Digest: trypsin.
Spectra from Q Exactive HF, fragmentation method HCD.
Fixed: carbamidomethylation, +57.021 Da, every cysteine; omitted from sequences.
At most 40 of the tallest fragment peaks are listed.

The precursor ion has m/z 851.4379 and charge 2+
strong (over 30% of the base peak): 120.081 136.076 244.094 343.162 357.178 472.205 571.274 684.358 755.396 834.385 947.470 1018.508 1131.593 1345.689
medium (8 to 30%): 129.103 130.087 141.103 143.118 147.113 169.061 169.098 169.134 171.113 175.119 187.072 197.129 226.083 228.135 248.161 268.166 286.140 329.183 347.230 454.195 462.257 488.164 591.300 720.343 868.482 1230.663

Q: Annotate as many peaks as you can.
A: 147.113 = y1, 248.161 = y2, 347.230 = y3, 462.257 = y4, 591.300 = y5, 720.343 = y6, 834.385 = y7, 947.470 = y8, 1018.508 = y9, 1131.593 = y10, 1230.663 = y11, 1345.689 = y12, 187.072 = b2, 244.094 = b3, 357.178 = b4, 472.205 = b5, 571.274 = b6, 684.358 = b7, 755.396 = b8, 868.482 = b9, 129.103 = y1-H2O, 130.087 = y1-NH3, 169.061 = b2-H2O, 226.083 = b3-H2O, 454.195 = b5-H2O, 329.183 = a4, 143.118 = GL-CO internal, 171.113 = GL internal, 228.135 = LN internal, 286.140 = GLD internal, 343.162 = GGLD internal, 488.164 = NEED internal

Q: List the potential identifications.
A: [Acetyl]-SGGLDVLALNEEDVTK - 0.99